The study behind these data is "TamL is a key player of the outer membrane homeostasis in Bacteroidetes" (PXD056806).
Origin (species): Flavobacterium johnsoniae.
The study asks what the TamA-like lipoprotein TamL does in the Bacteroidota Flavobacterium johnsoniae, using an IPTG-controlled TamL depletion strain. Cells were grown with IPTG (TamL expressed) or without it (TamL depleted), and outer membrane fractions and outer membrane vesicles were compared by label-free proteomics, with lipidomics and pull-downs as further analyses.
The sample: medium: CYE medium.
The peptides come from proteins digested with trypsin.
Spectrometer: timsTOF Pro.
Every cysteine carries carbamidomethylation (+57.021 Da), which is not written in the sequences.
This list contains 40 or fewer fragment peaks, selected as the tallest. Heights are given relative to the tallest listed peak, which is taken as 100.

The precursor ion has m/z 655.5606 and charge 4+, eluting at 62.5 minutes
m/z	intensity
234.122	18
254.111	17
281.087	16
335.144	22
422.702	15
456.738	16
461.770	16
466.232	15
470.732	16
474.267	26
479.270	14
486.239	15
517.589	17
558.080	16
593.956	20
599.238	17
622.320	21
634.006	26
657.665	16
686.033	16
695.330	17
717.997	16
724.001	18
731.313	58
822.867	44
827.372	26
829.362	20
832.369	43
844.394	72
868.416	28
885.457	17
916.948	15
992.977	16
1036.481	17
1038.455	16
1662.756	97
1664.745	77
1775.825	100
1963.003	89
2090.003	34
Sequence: NFGNPSNIIGTDDMM(ox)LNLHKDEK
Conf.: unlikely
Not ruled out: NFGNPSNIIGTDDM(ox)MLNLHKDEK - unlikely
Same sequence; the site is what is uncertain.
Peak assignments (top candidate):
ion	m/z
a2	234.12
y11²⁺	695.33
b7	731.31
y14-H2O²⁺	822.87
b8-NH3	827.37
b8	844.39
y17-H2O²⁺	992.98
y18-H2O²⁺	1036.48
y14	1662.76
y15	1775.83
y18	2090.00